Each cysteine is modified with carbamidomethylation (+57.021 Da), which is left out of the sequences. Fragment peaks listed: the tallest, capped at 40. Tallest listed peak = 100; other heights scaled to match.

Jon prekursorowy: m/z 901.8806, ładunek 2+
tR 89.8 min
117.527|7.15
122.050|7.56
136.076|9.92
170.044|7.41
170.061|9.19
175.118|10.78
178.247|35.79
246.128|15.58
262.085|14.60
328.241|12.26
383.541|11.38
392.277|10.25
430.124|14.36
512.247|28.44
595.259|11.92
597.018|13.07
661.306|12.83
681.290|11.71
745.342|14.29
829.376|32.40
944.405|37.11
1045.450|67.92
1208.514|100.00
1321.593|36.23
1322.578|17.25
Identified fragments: 175.118 y1 +R, 512.247 y4 +YSS, 829.376 y7 +TTD, 944.405 y8 +D, 1045.450 y9 +T, 1208.514 y10 +Y, 1321.593 y11 +L, 661.306 y11++, 595.259 b5, 262.085 TC internal, 136.076 imm. Y
Peptide: YGTCLYTDTTDYSSR
Reliability: 99%
Chemical formula: C76H111N19O30S; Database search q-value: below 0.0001; Observed mass: 1801.747 Da; Order not shown by the fragments: Y1-C4, T9-D11, Y12-S14

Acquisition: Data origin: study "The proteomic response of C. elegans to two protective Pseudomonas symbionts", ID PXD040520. The sample analysed here came from Caenorhabditis elegans. Sample conditions: material: whole body; genotype: wild type; treatment: Pseudomonas lurida MYb11; time: 12 h post L4 (young adult); medium: peptone-free medium plates. The proteins were cleaved with trypsin. The spectra come from Orbitrap Fusion Lumos, and fragmentation was by HCD.